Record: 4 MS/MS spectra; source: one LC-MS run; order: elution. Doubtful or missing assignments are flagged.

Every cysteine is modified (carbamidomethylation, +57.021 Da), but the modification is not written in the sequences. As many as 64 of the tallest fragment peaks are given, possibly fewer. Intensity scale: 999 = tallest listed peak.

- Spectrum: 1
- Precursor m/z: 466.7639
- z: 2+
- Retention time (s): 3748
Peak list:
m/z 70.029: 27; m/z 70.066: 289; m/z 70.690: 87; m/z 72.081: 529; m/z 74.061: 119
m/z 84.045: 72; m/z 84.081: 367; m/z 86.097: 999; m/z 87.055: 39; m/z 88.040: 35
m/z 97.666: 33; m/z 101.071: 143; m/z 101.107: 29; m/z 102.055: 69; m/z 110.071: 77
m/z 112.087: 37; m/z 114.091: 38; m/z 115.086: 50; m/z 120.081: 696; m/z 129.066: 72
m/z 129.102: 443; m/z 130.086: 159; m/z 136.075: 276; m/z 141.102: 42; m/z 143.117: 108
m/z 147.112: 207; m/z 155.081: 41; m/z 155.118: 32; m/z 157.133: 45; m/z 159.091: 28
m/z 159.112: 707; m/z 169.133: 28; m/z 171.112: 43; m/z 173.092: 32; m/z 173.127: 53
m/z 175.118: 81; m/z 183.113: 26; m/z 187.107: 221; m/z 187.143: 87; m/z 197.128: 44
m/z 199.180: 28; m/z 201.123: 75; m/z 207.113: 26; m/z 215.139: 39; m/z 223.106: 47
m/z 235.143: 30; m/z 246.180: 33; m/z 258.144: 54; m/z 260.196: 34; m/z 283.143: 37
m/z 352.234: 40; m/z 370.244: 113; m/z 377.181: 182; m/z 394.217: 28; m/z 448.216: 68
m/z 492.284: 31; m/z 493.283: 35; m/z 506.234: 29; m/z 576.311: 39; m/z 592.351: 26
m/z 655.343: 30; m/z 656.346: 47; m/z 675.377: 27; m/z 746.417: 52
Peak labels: 223.106 [y2], 377.181 [y4], 448.216 [y5], 576.311 [y6], 675.377 [y7], 746.417 [y8], 187.107 [b2], 258.144 [b3], 159.112 [a2], 370.244 [int. AVKA], 70.066 [Imm-P], 72.081 [Imm-V], 84.081 [Imm-K-NH3], 101.107 [Imm-K], 120.081 [Imm-F]
Proposed sequence: SVAVKAPGFG [80%]; or something else [20%]

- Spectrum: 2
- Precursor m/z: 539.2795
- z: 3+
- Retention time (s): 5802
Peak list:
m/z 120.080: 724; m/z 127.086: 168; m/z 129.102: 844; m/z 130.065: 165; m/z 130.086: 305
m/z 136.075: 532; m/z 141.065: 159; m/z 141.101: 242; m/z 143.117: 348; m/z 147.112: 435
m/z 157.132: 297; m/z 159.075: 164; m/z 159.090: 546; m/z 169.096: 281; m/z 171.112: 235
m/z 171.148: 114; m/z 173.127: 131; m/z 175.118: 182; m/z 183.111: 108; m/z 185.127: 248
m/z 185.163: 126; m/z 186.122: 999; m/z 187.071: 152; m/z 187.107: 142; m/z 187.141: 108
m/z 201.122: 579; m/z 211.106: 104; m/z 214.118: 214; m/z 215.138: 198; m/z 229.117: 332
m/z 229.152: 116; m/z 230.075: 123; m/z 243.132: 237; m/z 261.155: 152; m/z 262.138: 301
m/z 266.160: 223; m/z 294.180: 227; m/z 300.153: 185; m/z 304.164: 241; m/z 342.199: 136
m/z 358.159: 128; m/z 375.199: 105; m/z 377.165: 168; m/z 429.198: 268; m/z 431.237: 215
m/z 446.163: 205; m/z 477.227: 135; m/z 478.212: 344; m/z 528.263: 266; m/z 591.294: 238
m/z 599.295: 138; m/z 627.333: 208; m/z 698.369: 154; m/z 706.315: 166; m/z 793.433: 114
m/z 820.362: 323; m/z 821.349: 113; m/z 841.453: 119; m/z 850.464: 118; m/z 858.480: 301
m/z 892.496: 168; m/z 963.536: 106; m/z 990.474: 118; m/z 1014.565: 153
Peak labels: 147.112 [y1], 261.155 [y2], 477.227 [y4], 187.071 [b2], 300.153 [b3], 429.198 [b4], 528.263 [b5], 627.333 [b6], 698.369 [b7], 129.102 [y1-H2O], 130.086 [y1-NH3], 159.075 [a2]
Proposed sequence: ADIEVVAVNDLTDNK [99%]
Precursor mass error: +4.1 ppm
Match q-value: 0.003
Residues the ladder does not order: A1-D2, V8-L11, T12-D13

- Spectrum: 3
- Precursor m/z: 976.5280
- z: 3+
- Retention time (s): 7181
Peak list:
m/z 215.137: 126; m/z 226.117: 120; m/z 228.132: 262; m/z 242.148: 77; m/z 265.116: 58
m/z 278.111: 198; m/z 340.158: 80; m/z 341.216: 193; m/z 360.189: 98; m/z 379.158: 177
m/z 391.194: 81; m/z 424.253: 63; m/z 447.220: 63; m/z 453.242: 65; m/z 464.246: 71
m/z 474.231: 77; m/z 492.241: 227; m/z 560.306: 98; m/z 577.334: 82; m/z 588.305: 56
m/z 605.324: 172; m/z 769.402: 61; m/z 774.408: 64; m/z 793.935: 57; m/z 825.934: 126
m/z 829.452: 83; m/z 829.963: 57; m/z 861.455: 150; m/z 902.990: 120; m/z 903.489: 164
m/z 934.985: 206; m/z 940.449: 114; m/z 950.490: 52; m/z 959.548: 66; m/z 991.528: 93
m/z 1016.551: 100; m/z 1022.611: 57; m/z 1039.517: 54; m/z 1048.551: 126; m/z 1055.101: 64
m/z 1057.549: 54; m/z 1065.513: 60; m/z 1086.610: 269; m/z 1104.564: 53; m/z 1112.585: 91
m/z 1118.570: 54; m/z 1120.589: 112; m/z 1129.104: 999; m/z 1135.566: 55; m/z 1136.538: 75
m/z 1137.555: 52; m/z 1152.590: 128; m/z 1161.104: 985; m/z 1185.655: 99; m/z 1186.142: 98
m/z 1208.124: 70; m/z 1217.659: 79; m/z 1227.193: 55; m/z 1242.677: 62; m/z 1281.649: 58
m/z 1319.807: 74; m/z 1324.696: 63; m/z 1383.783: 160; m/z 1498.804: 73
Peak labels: 825.934 [y15++], 861.455 [y16++], 934.985 [y17++], 991.528 [y18++], 1048.551 [y19++], 1112.585 [y20++], 1161.104 [y21++], 215.137 [b2], 492.241 [b4], 605.324 [b5], 1129.104 [b21++], 793.935 [y15-CH4SO++], 829.452 [y16-CH4SO++], 902.990 [y17-CH4SO++], 1016.551 [y19-CH4SO++], 1152.590 [y21-NH3++], 360.189 [b3-H2O], 474.231 [b4-H2O], 1120.589 [b21-NH3++], 464.246 [a4], 577.334 [a5], 226.117 [int. PQ], 228.132 [int. NL], 265.116 [int. TY], 278.111 [int. YN], 340.158 [int. PQN], 379.158 [int. TYN], 391.194 [int. YNL], 453.242 [int. NLPQ], 903.489 [y17-CH4SO++ 13C]
Proposed sequence: LTYNLPQNLFAGQNVLSGARVYLM(ox)AR via the M+2 peak [90%]
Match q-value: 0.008
Residues the ladder does not order: L1-T2, Y3-N4, G12-V21, Y22-R26

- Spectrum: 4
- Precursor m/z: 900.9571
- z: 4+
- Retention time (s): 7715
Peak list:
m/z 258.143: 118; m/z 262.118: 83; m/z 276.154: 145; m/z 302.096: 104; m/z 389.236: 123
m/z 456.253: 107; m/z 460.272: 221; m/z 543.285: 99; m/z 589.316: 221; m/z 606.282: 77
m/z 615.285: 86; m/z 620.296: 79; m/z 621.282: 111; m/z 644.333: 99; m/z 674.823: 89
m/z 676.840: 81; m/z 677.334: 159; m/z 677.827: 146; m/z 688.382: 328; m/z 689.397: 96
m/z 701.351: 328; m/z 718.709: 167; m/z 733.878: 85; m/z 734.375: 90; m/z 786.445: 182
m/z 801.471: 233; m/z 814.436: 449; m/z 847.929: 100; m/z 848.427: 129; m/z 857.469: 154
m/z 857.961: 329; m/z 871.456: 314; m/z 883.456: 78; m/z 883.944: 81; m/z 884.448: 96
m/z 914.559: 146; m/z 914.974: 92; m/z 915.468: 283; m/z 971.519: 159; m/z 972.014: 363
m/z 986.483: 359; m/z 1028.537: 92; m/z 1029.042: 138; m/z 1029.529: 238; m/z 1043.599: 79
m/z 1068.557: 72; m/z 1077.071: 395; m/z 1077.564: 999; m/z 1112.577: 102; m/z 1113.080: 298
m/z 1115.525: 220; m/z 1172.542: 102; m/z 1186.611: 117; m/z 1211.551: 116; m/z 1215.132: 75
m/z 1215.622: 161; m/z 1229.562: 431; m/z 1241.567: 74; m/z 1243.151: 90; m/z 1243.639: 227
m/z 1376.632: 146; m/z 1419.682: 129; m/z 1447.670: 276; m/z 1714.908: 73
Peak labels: 276.154 [y2], 389.236 [y3], 460.272 [y4], 589.316 [y5], 688.382 [y6], 801.471 [y7], 914.559 [y8], 1043.599 [y9], 1714.908 [y15], 857.961 [y15++], 915.468 [y16++], 972.014 [y17++], 1029.042 [y18++], 1077.564 [y19++], 718.709 [y19+++], 1113.080 [y20++], 1186.611 [y21++], 1215.132 [y22++], 1243.639 [y23++], 456.253 [b4], 543.285 [b5], 644.333 [b6], 701.351 [b7], 814.436 [b8], 871.456 [b9], 986.483 [b10], 1115.525 [b11], 1172.542 [b12], 1229.562 [b13], 615.285 [b13++], 1376.632 [b14], 1447.670 [b15], 258.143 [y2-H2O], 1068.557 [y19-H2O++], 1211.551 [b13-H2O], 606.282 [b13-H2O++], 786.445 [a8], 1419.682 [a15], 262.118 [int. GGF], 302.096 [int. GDE]
Proposed sequence: ERGLSTGLGDEGGFAPNLDSN(deam)REALELIVEAIEK [75%]; or ERGLSTGLGDEGGFAPN(deam)LDSNREALELIVEAIEK [15%]

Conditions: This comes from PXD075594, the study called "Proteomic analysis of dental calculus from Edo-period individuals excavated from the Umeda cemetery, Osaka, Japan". Calculus (<10 mg) decalcified with EDTA (Tryps-IN protocol); EDTA supernatant and washed pellet fractions digested with trypsin and Lys-C, C18 StageTip cleanup; LC-MS/MS on Orbitrap Q Exactive Plus. Experimental condition: organism: Homo sapiens; material: dental calculus (archaeological). The digestion used trypsin. MS2 spectra: HCD, acquired on Q Exactive Plus.